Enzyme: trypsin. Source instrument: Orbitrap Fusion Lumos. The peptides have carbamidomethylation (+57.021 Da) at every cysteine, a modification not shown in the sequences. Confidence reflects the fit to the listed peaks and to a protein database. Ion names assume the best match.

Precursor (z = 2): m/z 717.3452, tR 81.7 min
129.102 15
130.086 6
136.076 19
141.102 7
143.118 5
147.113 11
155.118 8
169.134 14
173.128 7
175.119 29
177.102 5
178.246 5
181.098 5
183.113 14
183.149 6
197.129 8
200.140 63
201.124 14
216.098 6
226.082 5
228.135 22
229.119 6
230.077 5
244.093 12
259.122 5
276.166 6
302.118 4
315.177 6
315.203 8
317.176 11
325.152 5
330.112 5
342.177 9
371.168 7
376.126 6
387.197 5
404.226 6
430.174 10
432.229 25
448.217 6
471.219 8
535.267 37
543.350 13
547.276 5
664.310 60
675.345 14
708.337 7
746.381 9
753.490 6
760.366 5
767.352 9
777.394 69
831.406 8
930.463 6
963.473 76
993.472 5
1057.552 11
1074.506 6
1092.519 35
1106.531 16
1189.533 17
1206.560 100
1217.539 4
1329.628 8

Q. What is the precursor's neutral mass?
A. 1432.676 Da [(m/z − 1.00728) × 2].

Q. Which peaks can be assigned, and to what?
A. 175.119 [y_1], 276.166 [y_2], 404.226 [y_3], 535.267 [y_4], 664.310 [y_5], 777.394 [y_6], 963.473 [y_7], 1092.519 [y_8], 1206.560 [y_9], 228.135 [b_2], 342.177 [b_3], 471.219 [b_4], 387.197 [y_3-NH3], 760.366 [y_6-NH3], 1074.506 [y_8-H2O], 1189.533 [y_9-NH3], 325.152 [b_3-NH3], 200.140 [a_2], 708.337 [p-H2O++], 216.098 [internal-NE-CO], 226.082 [internal-NE-H2O], 244.093 [internal-NE], 430.174 [internal-NEW]

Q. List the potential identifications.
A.
1) NINEWIQ(deam)MQTR: 0.99

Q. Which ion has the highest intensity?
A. The m/z 1206.560 peak is y_9, meaning the last 9 residues (NEWIQMQTR), charge 1+.